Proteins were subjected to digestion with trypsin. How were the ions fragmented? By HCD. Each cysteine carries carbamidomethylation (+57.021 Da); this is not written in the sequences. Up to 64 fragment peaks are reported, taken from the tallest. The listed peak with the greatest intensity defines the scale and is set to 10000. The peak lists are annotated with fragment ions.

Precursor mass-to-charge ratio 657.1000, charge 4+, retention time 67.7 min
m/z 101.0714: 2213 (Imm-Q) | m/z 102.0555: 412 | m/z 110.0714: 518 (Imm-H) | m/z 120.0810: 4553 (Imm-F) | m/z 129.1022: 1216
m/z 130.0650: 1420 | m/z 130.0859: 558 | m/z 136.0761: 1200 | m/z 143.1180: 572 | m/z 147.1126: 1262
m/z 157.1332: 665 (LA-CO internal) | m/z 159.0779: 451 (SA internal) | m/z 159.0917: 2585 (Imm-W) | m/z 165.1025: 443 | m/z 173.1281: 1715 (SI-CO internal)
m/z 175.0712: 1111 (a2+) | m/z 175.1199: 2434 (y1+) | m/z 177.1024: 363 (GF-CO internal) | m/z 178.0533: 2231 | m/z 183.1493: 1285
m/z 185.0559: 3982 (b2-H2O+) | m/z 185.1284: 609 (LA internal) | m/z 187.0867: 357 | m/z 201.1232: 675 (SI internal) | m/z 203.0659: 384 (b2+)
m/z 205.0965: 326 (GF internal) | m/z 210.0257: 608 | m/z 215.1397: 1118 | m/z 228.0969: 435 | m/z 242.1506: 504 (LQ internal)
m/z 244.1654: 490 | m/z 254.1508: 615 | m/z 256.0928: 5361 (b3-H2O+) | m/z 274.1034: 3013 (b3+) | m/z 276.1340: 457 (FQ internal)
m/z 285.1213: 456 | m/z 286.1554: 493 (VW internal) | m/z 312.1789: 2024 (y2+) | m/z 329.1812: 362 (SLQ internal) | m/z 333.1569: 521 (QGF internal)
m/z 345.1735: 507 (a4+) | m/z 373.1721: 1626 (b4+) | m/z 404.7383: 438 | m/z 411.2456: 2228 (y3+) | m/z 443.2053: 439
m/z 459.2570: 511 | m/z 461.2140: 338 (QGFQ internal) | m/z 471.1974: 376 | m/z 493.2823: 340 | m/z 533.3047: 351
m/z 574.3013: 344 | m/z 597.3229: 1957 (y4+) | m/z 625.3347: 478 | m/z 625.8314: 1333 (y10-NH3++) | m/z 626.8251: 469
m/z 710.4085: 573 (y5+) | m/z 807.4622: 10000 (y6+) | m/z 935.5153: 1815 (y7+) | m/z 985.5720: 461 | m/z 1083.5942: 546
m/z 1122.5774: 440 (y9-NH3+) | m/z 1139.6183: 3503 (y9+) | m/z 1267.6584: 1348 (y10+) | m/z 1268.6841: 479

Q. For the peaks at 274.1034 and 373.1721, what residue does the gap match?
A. Taking the difference yields 99.0687, in agreement with valine (V), residue mass 99.0684.

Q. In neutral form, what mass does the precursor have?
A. Subtract 1.00728 from the m/z and multiply the result by 4: 2624.371 Da.

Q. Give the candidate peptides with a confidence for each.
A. DSAVWTGGSILASLQGFQPLWVHR
Assignment confidence: high, 90%
Could also be: n/a

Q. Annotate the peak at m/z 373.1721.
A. m/z 373.1721 = b4+; the first 4 residues (DSAV), charge 1+.